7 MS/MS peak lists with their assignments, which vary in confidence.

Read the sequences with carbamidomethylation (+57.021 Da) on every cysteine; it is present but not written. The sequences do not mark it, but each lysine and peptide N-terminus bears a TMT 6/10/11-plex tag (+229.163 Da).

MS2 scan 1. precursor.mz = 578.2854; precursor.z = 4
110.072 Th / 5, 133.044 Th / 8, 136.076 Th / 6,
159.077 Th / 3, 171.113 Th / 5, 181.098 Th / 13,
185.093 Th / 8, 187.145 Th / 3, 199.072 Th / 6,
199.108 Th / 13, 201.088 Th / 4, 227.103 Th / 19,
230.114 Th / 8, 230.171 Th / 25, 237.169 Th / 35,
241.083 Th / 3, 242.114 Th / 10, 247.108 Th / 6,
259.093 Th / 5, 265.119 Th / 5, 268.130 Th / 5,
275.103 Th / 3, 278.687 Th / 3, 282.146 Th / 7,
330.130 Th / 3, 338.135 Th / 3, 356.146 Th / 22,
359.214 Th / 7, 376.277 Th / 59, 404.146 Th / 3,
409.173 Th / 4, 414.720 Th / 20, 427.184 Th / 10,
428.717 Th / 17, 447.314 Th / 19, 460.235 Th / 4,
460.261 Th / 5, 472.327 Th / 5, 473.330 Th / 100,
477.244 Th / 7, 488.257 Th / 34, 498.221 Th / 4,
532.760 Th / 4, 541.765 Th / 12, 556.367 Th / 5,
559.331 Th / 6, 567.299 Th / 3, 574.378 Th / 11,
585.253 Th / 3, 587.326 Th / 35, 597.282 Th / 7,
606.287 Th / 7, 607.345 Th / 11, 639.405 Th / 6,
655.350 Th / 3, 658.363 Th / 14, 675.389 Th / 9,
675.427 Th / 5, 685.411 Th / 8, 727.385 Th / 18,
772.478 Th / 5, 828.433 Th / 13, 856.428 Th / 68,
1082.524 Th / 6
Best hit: EEVAS[+79.9663]EPEEAASPTTPK, very high
Calculated monoisotopic mass: 2309.1081 Da
Species: Mus musculus
Fragment assignments: {"376.277": "y1", "473.330": "y2", "237.169": "y2^2", "574.378": "y3", "675.427": "y4", "772.478": "y5", "359.214": "b1", "488.257": "b2", "587.326": "b3", "658.363": "b4", "556.367": "y3-H2O", "278.687": "y3-H2O^2", "727.385": "b5-H3PO4", "856.428": "b6-H3PO4", "1082.524": "b8-H3PO4", "460.261": "a2", "559.331": "a3", "159.077": "int AS", "171.113": "int VA", "181.098": "int PT-H2O", "185.093": "int SP", "199.108": "int PT", "201.088": "int EA", "227.103": "int EP", "230.114": "int AAS", "241.083": "int EE-H2O", "259.093": "int EE", "330.130": "int EEA", "338.135": "int EPE-H2O", "356.146": "int EPE", "427.184": "int PEEA", "498.221": "int PEEAA", "585.253": "int PEEAAS", "230.171": "cleaved tag"}

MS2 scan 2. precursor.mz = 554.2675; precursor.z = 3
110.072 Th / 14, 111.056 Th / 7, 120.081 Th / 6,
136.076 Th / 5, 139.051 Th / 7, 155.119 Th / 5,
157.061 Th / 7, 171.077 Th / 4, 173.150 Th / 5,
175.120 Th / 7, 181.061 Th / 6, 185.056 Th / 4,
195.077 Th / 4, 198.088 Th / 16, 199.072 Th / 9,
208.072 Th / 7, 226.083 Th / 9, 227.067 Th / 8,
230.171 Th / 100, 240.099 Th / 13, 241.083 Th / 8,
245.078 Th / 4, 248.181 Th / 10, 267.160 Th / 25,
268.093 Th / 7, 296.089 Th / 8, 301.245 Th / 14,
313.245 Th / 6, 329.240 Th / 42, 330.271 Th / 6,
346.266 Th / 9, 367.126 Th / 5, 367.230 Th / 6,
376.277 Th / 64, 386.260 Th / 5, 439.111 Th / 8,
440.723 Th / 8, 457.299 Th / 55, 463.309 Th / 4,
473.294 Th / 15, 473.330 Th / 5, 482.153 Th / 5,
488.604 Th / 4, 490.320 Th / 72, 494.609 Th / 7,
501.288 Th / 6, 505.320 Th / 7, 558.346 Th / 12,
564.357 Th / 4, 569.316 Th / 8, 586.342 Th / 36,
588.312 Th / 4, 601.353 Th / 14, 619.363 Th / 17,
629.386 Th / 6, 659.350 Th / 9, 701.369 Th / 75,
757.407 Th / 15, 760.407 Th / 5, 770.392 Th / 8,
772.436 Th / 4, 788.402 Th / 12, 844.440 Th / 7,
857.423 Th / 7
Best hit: VQEDSSS[+79.9663]ENK, low / VQEDSS[+79.9663]SENK, very low
Same sequence; the site is what is uncertain.
Species: Mus musculus
Fragment assignments for the first candidate: {"376.277": "y1", "490.320": "y2", "619.363": "y3", "329.240": "b1", "457.299": "b2", "586.342": "b3", "701.369": "b4", "788.402": "b5", "473.294": "y2-NH3", "601.353": "y3-H2O", "569.316": "b3-NH3", "770.392": "b5-H2O", "857.423": "b6-H2O", "301.245": "a1", "558.346": "a3", "760.407": "a5", "227.067": "int ED-H2O", "245.078": "int ED", "230.171": "cleaved tag"}

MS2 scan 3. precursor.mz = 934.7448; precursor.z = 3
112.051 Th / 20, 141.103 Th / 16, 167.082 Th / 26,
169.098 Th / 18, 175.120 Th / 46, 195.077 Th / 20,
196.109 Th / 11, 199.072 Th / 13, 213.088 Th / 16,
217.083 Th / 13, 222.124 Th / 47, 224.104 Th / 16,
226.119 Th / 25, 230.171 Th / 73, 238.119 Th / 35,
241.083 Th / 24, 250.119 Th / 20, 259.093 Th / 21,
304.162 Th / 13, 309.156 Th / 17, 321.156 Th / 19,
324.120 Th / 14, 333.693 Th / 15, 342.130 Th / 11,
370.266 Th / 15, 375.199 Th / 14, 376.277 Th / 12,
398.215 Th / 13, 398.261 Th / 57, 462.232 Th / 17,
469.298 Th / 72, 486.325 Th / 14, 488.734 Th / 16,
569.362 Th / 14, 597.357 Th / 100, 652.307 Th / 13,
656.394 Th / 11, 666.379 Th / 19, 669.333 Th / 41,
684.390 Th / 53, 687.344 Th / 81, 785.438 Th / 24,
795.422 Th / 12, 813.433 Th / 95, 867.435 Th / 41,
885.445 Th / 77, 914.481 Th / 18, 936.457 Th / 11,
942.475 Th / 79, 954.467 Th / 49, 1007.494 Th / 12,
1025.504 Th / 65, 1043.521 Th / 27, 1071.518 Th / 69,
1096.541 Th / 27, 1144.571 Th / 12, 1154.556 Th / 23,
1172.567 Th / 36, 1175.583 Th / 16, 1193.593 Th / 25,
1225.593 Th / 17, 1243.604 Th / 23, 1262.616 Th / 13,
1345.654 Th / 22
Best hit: PAAQSEEETATS[+79.9663]PAAS[+79.9663]PTPQSAER, moderate / PAAQSEEETATS[+79.9663]PAASPT[+79.9663]PQSAER, very low / PAAQSEEETAT[+79.9663]SPAAS[+79.9663]PTPQSAER, very low
Same sequence; the site is what is uncertain.
Species: Mus musculus
Fragment assignments for the first candidate: {"175.120": "y1", "304.162": "y2", "375.199": "y3", "462.232": "y4", "687.344": "y6", "885.445": "y8", "398.261": "b2", "469.298": "b3", "597.357": "b4", "684.390": "b5", "813.433": "b6", "942.475": "b7", "1071.518": "b8", "1172.567": "b9", "1243.604": "b10", "669.333": "y6-H2O", "867.435": "y8-H2O", "954.467": "y9-H3PO4", "1025.504": "y10-H3PO4", "1096.541": "y11-H3PO4", "1193.593": "y12-H3PO4", "666.379": "b5-H2O", "795.422": "b6-H2O", "1154.556": "b9-H2O", "1225.593": "b10-H2O", "370.266": "a2", "569.362": "a4", "656.394": "a5", "785.438": "a6", "914.481": "a7", "1043.521": "a8", "1144.571": "a9", "141.103": "int PA-CO", "169.098": "int PA", "199.072": "int SE-H2O", "217.083": "int SE", "226.119": "int PQ", "241.083": "int EE-H2O", "259.093": "int EE", "230.171": "cleaved tag"}

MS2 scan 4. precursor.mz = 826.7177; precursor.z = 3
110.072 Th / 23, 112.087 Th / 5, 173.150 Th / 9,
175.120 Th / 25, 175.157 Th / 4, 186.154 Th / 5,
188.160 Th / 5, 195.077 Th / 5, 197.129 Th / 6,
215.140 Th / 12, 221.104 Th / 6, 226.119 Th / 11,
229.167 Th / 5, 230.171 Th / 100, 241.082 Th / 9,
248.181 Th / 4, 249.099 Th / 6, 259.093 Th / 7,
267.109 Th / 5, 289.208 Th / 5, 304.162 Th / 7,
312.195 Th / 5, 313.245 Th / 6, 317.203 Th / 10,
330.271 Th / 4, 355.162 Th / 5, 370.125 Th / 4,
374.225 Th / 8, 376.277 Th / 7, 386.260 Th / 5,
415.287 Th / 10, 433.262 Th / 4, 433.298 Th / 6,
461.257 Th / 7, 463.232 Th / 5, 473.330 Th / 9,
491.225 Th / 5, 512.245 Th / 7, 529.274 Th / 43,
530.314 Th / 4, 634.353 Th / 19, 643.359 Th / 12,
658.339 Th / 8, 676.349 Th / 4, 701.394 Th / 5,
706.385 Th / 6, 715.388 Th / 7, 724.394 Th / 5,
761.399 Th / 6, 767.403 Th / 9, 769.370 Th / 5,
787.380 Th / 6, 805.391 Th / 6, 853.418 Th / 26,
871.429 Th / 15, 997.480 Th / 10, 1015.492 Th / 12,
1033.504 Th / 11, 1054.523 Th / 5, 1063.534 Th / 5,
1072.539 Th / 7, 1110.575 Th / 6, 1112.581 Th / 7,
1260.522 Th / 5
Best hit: SGSS[+79.9663]QELDGKPSAS[+79.9663]PQER, moderate / SGSS[+79.9663]QELDGKPS[+79.9663]ASPQER, very low / SGS[+79.9663]SQELDGKPSAS[+79.9663]PQER, very low / SGSSQELDGKPS[+79.9663]AS[+79.9663]PQER, very low
Same sequence; the site is what is uncertain.
Species: Mus musculus
Fragment assignments for the first candidate: {"175.120": "y1", "304.162": "y2", "529.274": "y4", "317.203": "b1", "374.225": "b2", "461.257": "b3", "512.245": "y4-NH3", "853.418": "y8-H3PO4", "634.353": "y10-H3PO4^2", "658.339": "b5-H3PO4", "787.380": "b6-H3PO4", "1015.492": "b8-H3PO4", "715.388": "b10-H3PO4^2", "289.208": "a1", "433.262": "a3", "355.162": "int PQE", "530.314": "int DGK", "112.087": "imm. R-NH3", "230.171": "cleaved tag"}

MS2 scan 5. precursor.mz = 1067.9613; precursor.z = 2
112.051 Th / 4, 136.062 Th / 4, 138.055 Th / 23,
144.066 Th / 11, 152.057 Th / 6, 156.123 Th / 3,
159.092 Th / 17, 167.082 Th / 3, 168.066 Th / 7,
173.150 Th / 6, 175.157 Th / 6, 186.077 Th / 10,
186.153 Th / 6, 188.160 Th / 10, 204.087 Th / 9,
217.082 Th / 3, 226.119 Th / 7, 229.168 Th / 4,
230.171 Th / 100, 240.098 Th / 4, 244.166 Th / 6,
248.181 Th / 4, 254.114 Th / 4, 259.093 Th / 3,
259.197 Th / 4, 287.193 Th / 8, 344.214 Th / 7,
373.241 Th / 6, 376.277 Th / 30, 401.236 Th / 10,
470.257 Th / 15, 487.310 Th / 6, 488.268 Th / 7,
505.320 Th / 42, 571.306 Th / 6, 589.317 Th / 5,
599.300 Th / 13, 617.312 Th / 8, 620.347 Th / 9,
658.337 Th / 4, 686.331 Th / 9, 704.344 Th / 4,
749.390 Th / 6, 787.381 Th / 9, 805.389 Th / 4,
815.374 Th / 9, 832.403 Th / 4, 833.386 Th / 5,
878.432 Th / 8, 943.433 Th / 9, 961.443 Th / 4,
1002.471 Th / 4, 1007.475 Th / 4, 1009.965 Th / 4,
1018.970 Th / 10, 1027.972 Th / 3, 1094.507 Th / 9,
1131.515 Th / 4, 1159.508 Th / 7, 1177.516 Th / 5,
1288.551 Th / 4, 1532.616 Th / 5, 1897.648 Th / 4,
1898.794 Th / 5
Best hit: GGGSESEQS[+79.9663]EEEDEK, high / GGGSES[+79.9663]EQSEEEDEK, very low
Same sequence; the site is what is uncertain.
Calculated monoisotopic mass: 2133.8993 Da
Species: Mus musculus
Fragment assignments for the first candidate: {"376.277": "y1", "505.320": "y2", "620.347": "y3", "749.390": "y4", "878.432": "y5", "1007.475": "y6", "287.193": "b1", "344.214": "b2", "401.236": "b3", "488.268": "b4", "617.312": "b5", "704.344": "b6", "833.386": "b7", "961.443": "b8", "487.310": "y2-H2O", "470.257": "b4-H2O", "599.300": "b5-H2O", "686.331": "b6-H2O", "815.374": "b7-H2O", "943.433": "b8-H2O", "1159.508": "b10-H3PO4", "1288.551": "b11-H3PO4", "1532.616": "b13-H3PO4", "259.197": "a1", "373.241": "a3", "589.317": "a5", "805.389": "a7", "1018.970": "precursor-H3PO4^2", "217.082": "int SE", "259.093": "int EE", "230.171": "cleaved tag"}

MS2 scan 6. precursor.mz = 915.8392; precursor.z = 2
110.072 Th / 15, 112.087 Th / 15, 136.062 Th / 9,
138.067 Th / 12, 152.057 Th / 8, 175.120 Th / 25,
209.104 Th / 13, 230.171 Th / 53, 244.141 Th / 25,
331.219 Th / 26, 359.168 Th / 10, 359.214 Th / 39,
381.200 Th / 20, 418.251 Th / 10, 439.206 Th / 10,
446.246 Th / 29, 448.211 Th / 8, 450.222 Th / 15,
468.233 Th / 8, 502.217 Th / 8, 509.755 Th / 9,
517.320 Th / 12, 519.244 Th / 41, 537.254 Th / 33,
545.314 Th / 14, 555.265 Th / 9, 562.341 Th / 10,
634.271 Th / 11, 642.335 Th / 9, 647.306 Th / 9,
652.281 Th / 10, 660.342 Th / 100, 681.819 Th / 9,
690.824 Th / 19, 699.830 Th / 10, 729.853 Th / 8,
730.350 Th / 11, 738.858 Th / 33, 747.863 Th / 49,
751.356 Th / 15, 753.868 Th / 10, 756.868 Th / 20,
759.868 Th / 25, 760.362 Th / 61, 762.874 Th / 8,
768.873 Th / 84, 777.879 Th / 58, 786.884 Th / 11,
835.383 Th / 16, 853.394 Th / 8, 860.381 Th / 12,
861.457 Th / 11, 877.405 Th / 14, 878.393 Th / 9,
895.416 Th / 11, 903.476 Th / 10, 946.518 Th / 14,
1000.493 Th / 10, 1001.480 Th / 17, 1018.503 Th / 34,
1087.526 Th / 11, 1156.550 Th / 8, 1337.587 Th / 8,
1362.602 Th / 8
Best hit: ESVDSRDS[+79.9663]S[+79.9663]HS[+79.9663]R, very high
Calculated monoisotopic mass: 1829.6587 Da
Species: Mus musculus
Fragment assignments: {"175.120": "y1", "359.214": "b1", "446.246": "b2", "545.314": "b3", "660.342": "b4", "903.476": "b6", "1018.503": "b7", "509.755": "b7^2", "244.141": "y2-H3PO4", "381.200": "y3-H3PO4", "642.335": "b4-H2O", "1000.493": "b7-H2O", "1001.480": "b7-NH3", "1087.526": "b8-H3PO4", "331.219": "a1", "418.251": "a2", "517.320": "a3", "359.168": "int DSR", "110.072": "imm. H", "112.087": "imm. R-NH3", "230.171": "cleaved tag"}

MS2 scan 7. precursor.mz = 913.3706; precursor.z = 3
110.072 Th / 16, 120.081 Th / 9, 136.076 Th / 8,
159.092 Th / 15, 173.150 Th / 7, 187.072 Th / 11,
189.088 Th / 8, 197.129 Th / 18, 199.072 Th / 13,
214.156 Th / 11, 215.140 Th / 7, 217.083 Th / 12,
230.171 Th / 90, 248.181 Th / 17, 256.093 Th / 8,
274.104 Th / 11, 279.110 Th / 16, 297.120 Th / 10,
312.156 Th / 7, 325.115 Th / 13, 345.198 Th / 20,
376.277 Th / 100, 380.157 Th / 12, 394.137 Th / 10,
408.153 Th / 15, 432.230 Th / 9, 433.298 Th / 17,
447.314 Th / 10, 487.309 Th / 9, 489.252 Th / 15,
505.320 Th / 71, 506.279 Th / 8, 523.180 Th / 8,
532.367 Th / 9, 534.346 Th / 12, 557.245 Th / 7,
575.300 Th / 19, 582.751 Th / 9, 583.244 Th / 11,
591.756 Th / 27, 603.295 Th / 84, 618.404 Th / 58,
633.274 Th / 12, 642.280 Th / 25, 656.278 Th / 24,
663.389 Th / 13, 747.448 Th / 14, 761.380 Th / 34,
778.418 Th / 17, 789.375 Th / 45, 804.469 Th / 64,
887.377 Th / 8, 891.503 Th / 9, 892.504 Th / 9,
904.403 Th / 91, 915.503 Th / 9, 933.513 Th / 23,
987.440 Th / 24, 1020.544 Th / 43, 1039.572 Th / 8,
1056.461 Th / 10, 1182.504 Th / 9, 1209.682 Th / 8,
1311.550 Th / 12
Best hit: DSGNWDT[+79.9663]S[+79.9663]GS[+79.9663]ELSEGELEK, high
Calculated monoisotopic mass: 2737.0852 Da
Species: Mus musculus
Fragment assignments: {"376.277": "y1", "505.320": "y2", "618.404": "y3", "747.448": "y4", "804.469": "y5", "933.513": "y6", "1020.544": "y7", "345.198": "b1", "432.230": "b2", "489.252": "b3", "603.295": "b4", "789.375": "b5", "904.403": "b6", "487.309": "y2-H2O", "915.503": "y6-H2O", "887.377": "b6-NH3", "987.440": "b7-H3PO4", "575.300": "a4", "761.380": "a5", "187.072": "int EG", "189.088": "int SE-CO", "199.072": "int SE-H2O", "217.083": "int SE", "256.093": "int SEG-H2O", "274.104": "int SEG", "159.092": "imm. W", "230.171": "cleaved tag"}

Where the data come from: The biological material was derived from Mus musculus. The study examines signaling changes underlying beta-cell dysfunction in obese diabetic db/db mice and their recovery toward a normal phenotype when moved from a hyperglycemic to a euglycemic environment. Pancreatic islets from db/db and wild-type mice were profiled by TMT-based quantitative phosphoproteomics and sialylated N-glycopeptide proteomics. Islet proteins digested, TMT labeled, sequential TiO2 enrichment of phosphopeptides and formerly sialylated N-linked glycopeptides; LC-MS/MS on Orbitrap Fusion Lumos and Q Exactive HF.